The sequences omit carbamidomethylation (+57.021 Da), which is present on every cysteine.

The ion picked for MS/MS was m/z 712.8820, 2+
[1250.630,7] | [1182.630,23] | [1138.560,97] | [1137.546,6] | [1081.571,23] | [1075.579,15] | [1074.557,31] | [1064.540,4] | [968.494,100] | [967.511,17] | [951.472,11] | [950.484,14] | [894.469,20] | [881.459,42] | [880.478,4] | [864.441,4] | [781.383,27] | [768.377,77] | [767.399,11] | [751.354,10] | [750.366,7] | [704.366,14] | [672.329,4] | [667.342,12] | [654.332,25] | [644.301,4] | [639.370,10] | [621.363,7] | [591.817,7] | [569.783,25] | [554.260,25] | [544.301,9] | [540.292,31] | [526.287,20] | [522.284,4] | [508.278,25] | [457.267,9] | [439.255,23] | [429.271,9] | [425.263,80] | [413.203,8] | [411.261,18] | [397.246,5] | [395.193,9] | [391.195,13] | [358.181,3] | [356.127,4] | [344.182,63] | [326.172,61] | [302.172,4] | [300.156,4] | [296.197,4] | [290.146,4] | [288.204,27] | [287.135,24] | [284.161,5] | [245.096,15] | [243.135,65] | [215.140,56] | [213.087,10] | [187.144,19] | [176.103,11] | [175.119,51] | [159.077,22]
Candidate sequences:
- LETLSLNNN[Deamidated]HLR	95%
Mods: deamidation on N9; Elemental formula: C60H101N19O21; Calculated monoisotopic mass: 1423.7419 Da; Error: +5.3 ppm; Matched intensity: 63%; Backbone bonds with an ion: 10 of 11; Protein: Leucine-rich repeat-containing protein 57 (LRRC57, Q8N9N7); Taxon: Homo sapiens; Neutral mass: 1423.749 Da; Order not shown by the fragments: L1-E2
Assignments: 175.119 (y(1)+), 288.204 (y(2)+), 425.263 (y(3)+), 540.292 (y(4)+), 654.332 (y(5)+), 768.377 (y(6)+), 881.459 (y(7)+), 968.494 (y(8)+), 1081.571 (y(9)+), 1182.630 (y(10)+), 591.817 (y(10)++), 243.135 (b(2)+), 344.182 (b(3)+), 457.267 (b(4)+), 544.301 (b(5)+), 1137.546 (b(10)+), 1250.630 (b(11)+), 751.354 (y(6)-NH3+), 864.441 (y(7)-NH3+), 950.484 (y(8)-H2O+), 951.472 (y(8)-NH3+), 326.172 (b(3)-H2O+), 439.255 (b(4)-H2O+), 526.287 (b(5)-H2O+), 639.370 (b(6)-H2O+), 215.140 (a(2)+), 429.271 (a(4)+), 704.366 (precursor-NH3++), 284.161 (int TLS-H2O), 302.172 (int TLS)

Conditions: The sample originates from Homo sapiens. Proteins were proteolysed with trypsin. How were the ions fragmented? By HCD.